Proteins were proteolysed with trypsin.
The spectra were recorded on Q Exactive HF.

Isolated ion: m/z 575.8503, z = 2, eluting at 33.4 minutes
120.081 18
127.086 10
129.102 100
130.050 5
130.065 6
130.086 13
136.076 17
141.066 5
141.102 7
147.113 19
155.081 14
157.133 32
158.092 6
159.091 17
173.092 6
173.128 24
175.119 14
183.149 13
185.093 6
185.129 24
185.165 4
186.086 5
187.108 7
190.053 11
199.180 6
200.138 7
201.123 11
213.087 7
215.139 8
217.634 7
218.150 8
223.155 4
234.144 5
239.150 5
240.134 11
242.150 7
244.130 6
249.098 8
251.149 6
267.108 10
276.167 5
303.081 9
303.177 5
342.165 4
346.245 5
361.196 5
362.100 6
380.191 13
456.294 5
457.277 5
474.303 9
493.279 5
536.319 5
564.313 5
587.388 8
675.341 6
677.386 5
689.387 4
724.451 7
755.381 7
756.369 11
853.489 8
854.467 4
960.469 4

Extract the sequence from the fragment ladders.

The precursor at m/z 575.8503, charge 2+, has a neutral mass of 1149.686 Da.

Stepping through the y ions from the C-terminus, beginning from water plus a proton (19.018):
y1 147.113: +128.095 = K
y2 218.150: +71.037 = A
y3 346.245: +128.095 = K
y4 474.303: +128.058 = Q
y5 587.388: +113.085 = L/I
y6 724.451: +137.063 = H
y7 853.489: +129.038 = E
Remaining mass between the last y ion and MH+: 297.20 = a gap, left open

b ions, from the N-terminus, starting at a proton (1.007):
b2 185.129: +184.122 = a gap, perhaps A + L/I
b ion 564.313: +379.184 = a gap, left open

Across the two ladders, b 185.129 to the complement of y 853.489: 113.08 = L/I

Together the steps give (184.122 Da)LEHLQKAK, with each open stretch written as its mass. Read L as L or I.

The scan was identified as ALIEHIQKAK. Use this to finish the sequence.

184.122: AL, 184.121 by calculation
Calculated mass 1149.687 Da; observed 1149.686 Da.

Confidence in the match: firm
Identified fragments: 129.102 y1-H2O, 157.133 a2, 185.129 b2, 147.113 y1, 380.191 IEH internal, 130.086 y1-NH3, 201.123 y2-NH3, 474.303 y4, 853.489 y7, 587.388 y5, 218.150 y2, 200.138 y2-H2O, 724.451 y6, 564.313 b5, 536.319 a5, 457.277 y4-NH3, 456.294 y4-H2O, 493.279 LIEH internal, 346.245 y3